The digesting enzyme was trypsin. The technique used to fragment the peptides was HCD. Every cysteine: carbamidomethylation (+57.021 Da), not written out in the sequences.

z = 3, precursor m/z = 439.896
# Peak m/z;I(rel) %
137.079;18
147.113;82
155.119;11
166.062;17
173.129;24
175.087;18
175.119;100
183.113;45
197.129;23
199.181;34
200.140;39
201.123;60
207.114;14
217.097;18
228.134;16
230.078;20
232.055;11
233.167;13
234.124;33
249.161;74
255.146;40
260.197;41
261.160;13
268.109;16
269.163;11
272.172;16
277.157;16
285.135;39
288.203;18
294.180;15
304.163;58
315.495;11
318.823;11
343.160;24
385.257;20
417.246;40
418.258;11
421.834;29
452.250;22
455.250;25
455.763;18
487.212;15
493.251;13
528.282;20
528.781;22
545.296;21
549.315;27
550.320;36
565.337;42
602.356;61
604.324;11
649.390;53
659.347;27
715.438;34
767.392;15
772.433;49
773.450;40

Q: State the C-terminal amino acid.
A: R, arginine.

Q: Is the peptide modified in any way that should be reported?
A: No modification to report.

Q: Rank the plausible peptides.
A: NFFHLNQIER
Confidence in the match: almost certain

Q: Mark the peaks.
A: 175.119 y1 | 304.163 y2 | 417.246 y3 | 659.347 y5 | 772.433 y6 | 455.250 y7++ | 528.781 y8++ | 528.282 y4-NH3 | 234.124 a2 | 493.251 int. HLNQ